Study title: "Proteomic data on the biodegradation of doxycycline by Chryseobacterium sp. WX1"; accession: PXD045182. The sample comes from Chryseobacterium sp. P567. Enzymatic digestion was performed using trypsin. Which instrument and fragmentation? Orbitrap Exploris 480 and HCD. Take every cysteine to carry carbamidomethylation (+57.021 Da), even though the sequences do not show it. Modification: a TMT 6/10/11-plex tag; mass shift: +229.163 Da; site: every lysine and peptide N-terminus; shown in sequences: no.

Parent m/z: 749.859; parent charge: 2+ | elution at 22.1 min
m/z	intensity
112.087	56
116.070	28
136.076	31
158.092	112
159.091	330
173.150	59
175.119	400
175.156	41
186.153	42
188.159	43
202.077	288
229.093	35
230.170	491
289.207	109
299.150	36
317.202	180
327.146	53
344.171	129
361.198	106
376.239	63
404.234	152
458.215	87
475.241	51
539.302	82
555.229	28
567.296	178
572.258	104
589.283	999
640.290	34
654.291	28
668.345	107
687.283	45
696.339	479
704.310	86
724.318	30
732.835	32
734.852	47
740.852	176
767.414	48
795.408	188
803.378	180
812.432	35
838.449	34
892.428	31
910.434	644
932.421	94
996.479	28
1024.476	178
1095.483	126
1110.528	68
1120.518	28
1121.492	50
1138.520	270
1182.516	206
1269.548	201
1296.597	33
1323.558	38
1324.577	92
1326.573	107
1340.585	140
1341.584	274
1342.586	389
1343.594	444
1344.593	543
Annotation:
175.119: y1 +R
361.198: y2 +W
475.241: y3 +N
589.283: y4 +N
704.310: y5 +N[Deamidated]
803.378: y6 +V
932.421: y7 +E
1095.483: y8 +Y
1182.516: y9 +S
317.202: b1 +S
404.234: b2 +S
567.296: b3 +Y
696.339: b4 +E
795.408: b5 +V
910.434: b6 +N[Deamidated]
1024.476: b7 +N
1138.520: b8 +N
158.092: y1-NH3
344.171: y2-NH3
458.215: y3-NH3
572.258: y4-NH3
687.283: y5-NH3
892.428: b6-H2O
1120.518: b8-H2O
1121.492: b8-NH3
289.207: a1
376.239: a2
539.302: a3
668.345: a4
767.414: a5
996.479: a7
1110.528: a8
740.852: p-H2O^2+
229.093: int NN
112.087: R-NH3 immonium
136.076: Y immonium
159.091: W immonium
230.170: cleaved tag
Candidates:
1) SSYEVN[Deamidated]NNWR | 99%
PTMs: deamidation on N6 | Calculated monoisotopic mass: 1497.7051 Da | Explained intensity: 68% | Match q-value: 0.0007 | Protein: TonB-dependent receptor (EU348_19675, A0A411DSE0) | Position in protein: 652-661 | Precursor neutral mass: 1497.703 Da